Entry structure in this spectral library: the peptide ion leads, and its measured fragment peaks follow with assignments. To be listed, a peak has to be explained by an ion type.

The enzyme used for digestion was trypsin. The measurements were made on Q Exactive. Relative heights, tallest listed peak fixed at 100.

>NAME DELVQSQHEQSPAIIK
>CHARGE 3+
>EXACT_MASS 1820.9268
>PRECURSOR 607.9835
peak(129.102, 25) y1-H2O
peak(130.087, 13) y1-NH3
peak(147.113, 31) y1
peak(157.134, 4) int(AI-CO)
peak(169.097, 4) int(PA)
peak(185.129, 3) int(AI)
peak(185.165, 16) int(LV-CO)
peak(198.087, 1) int(QS-H2O)
peak(213.160, 5) int(LV)
peak(216.098, 5) int(QS)
peak(217.082, 63) a2
peak(227.067, 3) b2-H2O
peak(228.135, 8) int(VQ)
peak(242.187, 3) y2-H2O
peak(245.077, 100) b2
peak(260.197, 23) y2
peak(282.182, 3) int(PAI)
peak(330.166, 4) a3
peak(340.150, 2) b3-H2O
peak(341.220, 2) int(LVQ)
peak(358.161, 27) b3
peak(373.281, 3) y3
peak(457.230, 1) b4
peak(482.199, 3) int(SQHE)
peak(541.372, 8) y5
peak(619.332, 3) y11++
peak(628.404, 5) y6
peak(674.355, 4) y12-H2O++
peak(674.848, 3) y12-NH3++
peak(732.894, 3) y13++
peak(756.461, 5) y7
peak(885.506, 9) y8
peak(1022.562, 8) y9
peak(1237.653, 3) y11
Estimated confidence: near certain, 99%

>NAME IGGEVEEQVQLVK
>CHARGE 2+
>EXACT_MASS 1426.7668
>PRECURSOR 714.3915
peak(102.056, 40) imm E
peak(115.051, 17) int(GG)
peak(129.103, 60) y1-H2O
peak(130.087, 34) y1-NH3
peak(143.118, 32) a2
peak(147.113, 80) y1
peak(159.077, 14) int(GE-CO)
peak(171.113, 65) b2
peak(187.072, 57) int(GE)
peak(201.123, 18) int(EV-CO)
peak(228.135, 86) b3
peak(229.118, 28) int(EV)
peak(242.150, 15) int(QL)
peak(244.093, 95) int(GGE)
peak(246.181, 35) y2
peak(329.182, 39) a4
peak(339.167, 17) b4-H2O
peak(341.218, 14) int(VQL)
peak(343.161, 52) int(GGEV)
peak(357.178, 64) b4
peak(359.265, 28) y3
peak(428.250, 14) a5
peak(456.245, 9) b5
peak(470.298, 10) y4-NH3
peak(487.324, 52) y4
peak(586.393, 45) y5
peak(843.495, 56) y7
peak(972.536, 100) y8
peak(1071.606, 70) y9
peak(1257.671, 15) y11
peak(1314.685, 40) y12
Estimated confidence: near certain, 99%

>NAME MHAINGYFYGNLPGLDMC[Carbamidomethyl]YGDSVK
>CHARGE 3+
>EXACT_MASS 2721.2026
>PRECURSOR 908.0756
peak(268.165, 12) int(LPG)
peak(269.107, 33) b2
peak(333.213, 11) y3
peak(335.135, 15) int(NGY)
peak(340.144, 16) b3
peak(383.193, 40) int(PGLD)
peak(448.241, 9) y4
peak(482.204, 8) int(NGYF)
peak(624.294, 10) b6
peak(668.319, 7) y6
peak(787.356, 42) b7
peak(828.356, 10) y7
peak(934.422, 45) b8
peak(959.397, 10) y8
peak(1074.426, 14) y9
peak(1154.511, 9) b10
peak(1187.505, 12) y10
peak(1244.528, 14) y11
peak(1268.552, 15) b11
peak(1341.581, 100) y12
peak(1381.638, 9) b12
Estimated confidence: near certain, 99%